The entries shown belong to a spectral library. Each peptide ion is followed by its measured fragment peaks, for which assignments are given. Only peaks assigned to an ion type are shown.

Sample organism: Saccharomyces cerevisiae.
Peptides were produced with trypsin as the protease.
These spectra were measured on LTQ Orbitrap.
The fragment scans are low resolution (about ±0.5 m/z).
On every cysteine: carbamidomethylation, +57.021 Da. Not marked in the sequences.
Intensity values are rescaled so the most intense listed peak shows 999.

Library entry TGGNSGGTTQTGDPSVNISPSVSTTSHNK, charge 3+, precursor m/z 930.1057
{529.32, 108} "y10++"
{572.80, 218} "y11++"
{686.45, 110} "y13++ or y20+++"
{774.32, 142} "y7"
{814.14, 74} "b18-H2O++"
{822.95, 104} "b18++"
{828.13, 999} "y16++"
{843.42, 42} "b10-H2O"
{857.67, 96} "b19-H2O++"
{866.53, 42} "b19++"
{885.68, 92} "y17++"
{964.67, 251} "y19++"
{1028.86, 63} "y20++"
{1057.59, 375} "y10"
{1058.50, 89} "y10 13C"
{1079.24, 215} "y21++"
{1116.50, 111} "b13-H2O"
{1117.58, 80} "b13-H2O 13C"
{1129.67, 45} "y22++"
{1134.49, 293} "b13"
{1135.55, 50} "b13 13C"
{1144.66, 340} "y11"
{1145.64, 78} "y11 13C"
{1158.06, 94} "y23++"
{1186.49, 153} "y24++"
{1230.17, 149} "y25++"
{1371.69, 36} "y13"
{1399.69, 43} "b16-H2O"
{1417.60, 55} "b16"
{1731.97, 51} "b19"
Estimated probability: 0.99

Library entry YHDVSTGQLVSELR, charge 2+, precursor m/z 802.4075
{284.11, 87} "b2-NH3"
{288.30, 161} "y2"
{301.21, 562} "b2"
{398.19, 146} "b3-H2O"
{416.24, 369} "b3"
{417.32, 97} "y3"
{504.40, 413} "y4"
{505.44, 115} "y4 13C"
{515.23, 363} "b4"
{516.30, 81} "b4 13C"
{602.34, 114} "b5"
{603.46, 234} "y5"
{685.25, 72} "b6-H2O"
{703.35, 150} "b6"
{716.57, 133} "y6"
{717.46, 75} "y6 13C"
{720.93, 181} "y13++"
{760.26, 81} "b7"
{793.44, 244} "parent-H2O++"
{844.47, 107} "y7"
{888.42, 100} "b8"
{901.59, 353} "y8"
{902.54, 147} "y8 13C"
{1001.50, 161} "b9"
{1002.61, 423} "y9"
{1003.63, 198} "y9 13C"
{1089.60, 999} "y10"
{1090.58, 463} "y10 13C"
{1100.53, 410} "b10"
{1101.56, 293} "b10 13C"
{1188.69, 375} "y11"
{1189.65, 259} "y11 13C"
{1303.66, 991} "y12"
{1304.71, 583} "y12 13C"
{1316.62, 115} "b12"
{1317.60, 103} "b12 13C"
{1429.70, 82} "b13"
Estimated probability: 0.99

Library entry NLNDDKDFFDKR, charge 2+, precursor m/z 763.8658
{303.21, 698} "y2"
{535.96, 64} "y8++"
{572.22, 78} "b5"
{650.49, 256} "y10++"
{700.41, 48} "b6"
{712.42, 386} "y5"
{713.55, 84} "y5 13C"
{754.69, 159} "parent-H2O++"
{797.44, 64} "b7-H2O"
{815.47, 211} "b7"
{816.43, 37} "b7 13C"
{827.43, 165} "y6"
{828.52, 49} "y6 13C"
{955.54, 288} "y7"
{956.61, 119} "y7 13C"
{962.30, 31} "b8"
{1070.51, 202} "y8"
{1071.57, 79} "y8 13C"
{1185.62, 67} "y9"
{1186.59, 44} "y9 13C"
{1207.42, 264} "b10-NH3"
{1208.47, 105} "b10-NH3 13C"
{1224.42, 999} "b10"
{1225.46, 388} "b10 13C"
{1352.55, 151} "b11"
{1353.60, 41} "b11 13C"
Estimated probability: 0.99

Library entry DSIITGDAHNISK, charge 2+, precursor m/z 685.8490
{298.14, 139} "b3-H2O"
{316.07, 160} "b3"
{429.24, 83} "b4"
{461.32, 82} "y4"
{471.81, 95} "y9++"
{528.49, 320} "y10++"
{530.28, 63} "b5"
{584.88, 125} "y11++"
{598.41, 113} "y5"
{612.76, 83} "b12++"
{628.22, 157} "y12++"
{669.28, 337} "y6"
{841.38, 710} "y8"
{842.46, 67} "y8 13C"
{910.39, 114} "b9"
{942.44, 999} "y9"
{943.48, 173} "y9 13C"
{1055.53, 300} "y10"
{1137.44, 277} "b11"
{1138.50, 67} "b11 13C"
{1224.59, 64} "b12"
Estimated probability: 0.99

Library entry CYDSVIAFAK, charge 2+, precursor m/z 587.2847
{218.12, 45} "y2"
{296.22, 242} "a2"
{324.06, 146} "b2"
{365.23, 100} "y3"
{436.26, 202} "y4"
{439.19, 194} "b3"
{440.20, 42} "b3 13C"
{526.21, 42} "b4"
{549.40, 335} "y5"
{578.37, 999} "parent-H2O++"
{648.46, 116} "y6"
{720.27, 58} "b6-H2O"
{735.52, 245} "y7"
{809.28, 52} "b7"
{850.47, 870} "y8"
{956.30, 89} "b8"
Estimated probability: 0.99